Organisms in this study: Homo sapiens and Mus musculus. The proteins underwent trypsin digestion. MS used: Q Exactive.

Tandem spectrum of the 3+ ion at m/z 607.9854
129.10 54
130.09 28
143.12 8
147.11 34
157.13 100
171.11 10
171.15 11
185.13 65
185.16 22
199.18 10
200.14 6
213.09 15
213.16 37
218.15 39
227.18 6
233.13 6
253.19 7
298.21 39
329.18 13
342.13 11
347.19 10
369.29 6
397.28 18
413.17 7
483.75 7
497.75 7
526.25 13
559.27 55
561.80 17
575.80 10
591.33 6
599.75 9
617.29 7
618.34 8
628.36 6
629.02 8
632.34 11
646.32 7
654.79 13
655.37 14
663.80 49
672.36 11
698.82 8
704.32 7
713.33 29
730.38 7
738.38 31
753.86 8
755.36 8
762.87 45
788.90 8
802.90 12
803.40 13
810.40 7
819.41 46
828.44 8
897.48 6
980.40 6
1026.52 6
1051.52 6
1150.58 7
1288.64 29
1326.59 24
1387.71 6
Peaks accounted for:
- 129.10: y1-H2O
- 130.09: y1-NH3
- 147.11: y1
- 157.13: a2
- 185.13: b2
- 185.16: int. IV-CO
- 199.18: int. LI-CO
- 200.14: y2-H2O
- 213.09: int. PD
- 213.16: int. IV
- 218.15: y2
- 227.18: int. LI
- 298.21: b3
- 329.18: y3-H2O
- 342.13: int. PDE
- 347.19: y3
- 369.29: a4
- 397.28: b4
- 413.17: int. PDEA
- 559.27: y5
- 654.79: y12-H2O^2
- 663.80: y12^2
- 672.36: y6
- 704.32: y13-H2O^2
- 713.33: y13^2
- 753.86: y14-H2O^2
- 762.87: y14^2
- 810.40: y15-H2O^2
- 819.41: y15^2
- 828.44: y8
- 1051.52: b10
- 1150.58: b11
- 1326.59: y12
Best hit: ALIVVPYAEGVIPDEAK and a potassium ion in place of a proton (+37.956 Da), position not fixed by the fragments [0.90]
Taxon: Homo sapiens | Measured neutral mass: 1820.934 Da